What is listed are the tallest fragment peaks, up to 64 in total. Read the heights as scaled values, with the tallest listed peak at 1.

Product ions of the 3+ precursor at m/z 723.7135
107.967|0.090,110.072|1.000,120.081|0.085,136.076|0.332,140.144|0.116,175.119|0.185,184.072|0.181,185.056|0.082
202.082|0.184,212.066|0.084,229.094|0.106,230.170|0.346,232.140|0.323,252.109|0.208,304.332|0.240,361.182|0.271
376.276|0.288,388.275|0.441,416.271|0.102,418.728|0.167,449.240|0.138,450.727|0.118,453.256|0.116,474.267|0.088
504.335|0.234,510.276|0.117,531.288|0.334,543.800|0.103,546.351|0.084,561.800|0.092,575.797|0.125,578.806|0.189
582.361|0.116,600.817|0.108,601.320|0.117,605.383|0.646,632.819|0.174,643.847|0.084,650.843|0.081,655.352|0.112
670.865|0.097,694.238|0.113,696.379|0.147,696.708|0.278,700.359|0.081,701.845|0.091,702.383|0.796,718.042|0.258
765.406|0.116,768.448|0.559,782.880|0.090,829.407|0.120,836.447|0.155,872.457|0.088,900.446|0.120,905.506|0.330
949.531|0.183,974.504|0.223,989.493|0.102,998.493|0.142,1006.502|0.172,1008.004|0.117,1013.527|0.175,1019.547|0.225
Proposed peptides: {"[+229.1629]-SVM[+15.9949]HEALHNHYTQK[+229.1629]": "confident, 99%"}
Chemical formula: C89[13C]8H151N25[15N]2O27S
Calculated mass: 2168.1203 Da
Explained intensity: 61%
Neutral mass: 2168.119 Da
Peptide ends: one end was not made by the enzyme
Order not shown by the fragments: S1-V2, M3-H4
Fragment annotation: H immonium 110.072; p-CH4SO^3+ 702.383; y3 605.383; y4 768.448; a2 388.275; tag ion 230.170; Y immonium 136.076; y5 905.506; y1 376.276; p-NH3^3+ 718.042; y2 504.335; y6 1019.547; int. HN 252.109; y7^2+ 578.806; b7-CH4SO 949.531; b7 1013.527; b9^2+ 632.819; b6-CH4SO 836.447; b8^2+ 575.797; b5 829.407; b6 900.446; b6^2+ 450.727; y6^2+ 510.276; y5^2+ 453.256; b5-CH4SO 765.406; b2 416.271; y9^2+ 670.865; b11^2+ 782.880; b4 700.359

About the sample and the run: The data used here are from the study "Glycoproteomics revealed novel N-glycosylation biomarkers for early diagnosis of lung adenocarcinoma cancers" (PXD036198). Material from Homo sapiens was analysed. The sample: material: blood plasma; extract: HILIC-enriched N-glycopeptides, deglycosylated with PNGase F; mixed groups: stage I lung adenocarcinoma and healthy controls. Enzyme: trypsin. Acquisition details: instrument Q Exactive HF, fragmentation HCD.